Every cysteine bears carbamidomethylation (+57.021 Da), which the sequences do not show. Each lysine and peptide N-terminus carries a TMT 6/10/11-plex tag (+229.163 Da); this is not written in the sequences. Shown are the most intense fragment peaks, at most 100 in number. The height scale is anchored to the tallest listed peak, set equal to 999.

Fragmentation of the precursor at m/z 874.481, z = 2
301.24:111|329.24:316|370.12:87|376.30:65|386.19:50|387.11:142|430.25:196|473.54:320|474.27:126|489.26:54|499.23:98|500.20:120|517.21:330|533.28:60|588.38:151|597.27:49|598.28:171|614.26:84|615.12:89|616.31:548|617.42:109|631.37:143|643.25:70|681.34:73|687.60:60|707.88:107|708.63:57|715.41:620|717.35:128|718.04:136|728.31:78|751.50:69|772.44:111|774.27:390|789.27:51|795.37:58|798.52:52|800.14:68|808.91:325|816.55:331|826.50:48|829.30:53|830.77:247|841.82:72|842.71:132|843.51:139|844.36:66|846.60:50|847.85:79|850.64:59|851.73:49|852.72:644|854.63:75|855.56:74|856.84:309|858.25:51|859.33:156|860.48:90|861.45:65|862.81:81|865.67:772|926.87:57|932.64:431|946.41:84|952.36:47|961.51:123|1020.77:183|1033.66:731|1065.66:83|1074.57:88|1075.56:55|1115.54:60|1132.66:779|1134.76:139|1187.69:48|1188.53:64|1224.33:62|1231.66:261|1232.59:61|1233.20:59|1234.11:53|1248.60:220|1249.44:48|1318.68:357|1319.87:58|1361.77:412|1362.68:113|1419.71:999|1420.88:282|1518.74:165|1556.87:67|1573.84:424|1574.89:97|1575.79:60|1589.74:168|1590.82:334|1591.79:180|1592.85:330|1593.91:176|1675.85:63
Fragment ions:
387.11: y3+
500.20: y4+
614.26: y5+
728.31: y6+
932.64: y8+
1033.66: y9+
1132.66: y10+
1231.66: y11+
1318.68: y12+
1419.71: y13+
329.24: b1+
430.25: b2+
715.41: b5+
816.55: b6+
1134.76: b9+
1248.60: b10+
1361.77: b11+
1573.84: b13+
370.12: y3-NH3+
597.27: y5-NH3+
1115.54: y10-NH3+
499.23: b3-H2O+
598.28: b4-H2O+
798.52: b6-H2O+
1556.87: b13-NH3+
301.24: a1+
489.26: a3+
588.38: a4+
687.60: a5+
517.21: y9++ or b3+
616.31: b4+ or y11++
865.67: precursor-H2O++
1232.59: y11+ isotope
1249.44: b10+ isotope
1319.87: y12+ isotope
1362.68: b11+ isotope
1420.88: y13+ isotope
1574.89: b13+ isotope
Candidate peptides:
- VTSVVTGFNNLPDR	99%
Calculated mass: 1746.9467 Da; Bond coverage: 11 of 13; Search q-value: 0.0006; From protein: N-acetyllactosaminide beta-1,3-N-acetylglucosaminyltransferase 2 (B3GNT2, Q9NY97); Protein positions: 102-115; Organism: Homo sapiens

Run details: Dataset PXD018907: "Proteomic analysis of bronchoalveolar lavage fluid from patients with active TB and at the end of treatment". This sample is of Homo sapiens origin. The sample: material: bronchoalveolar lavage fluid supernatant; mixed groups: active TB pretreatment and end of treatment in one TMT set; extract: albumin and IgG depleted, C18 StageTip fractionated peptides; fraction: fraction 6. enzyme=trypsin. How were the spectra acquired? On Orbitrap Fusion Lumos, using CID. The fragment scans are low resolution (about ±0.5 m/z).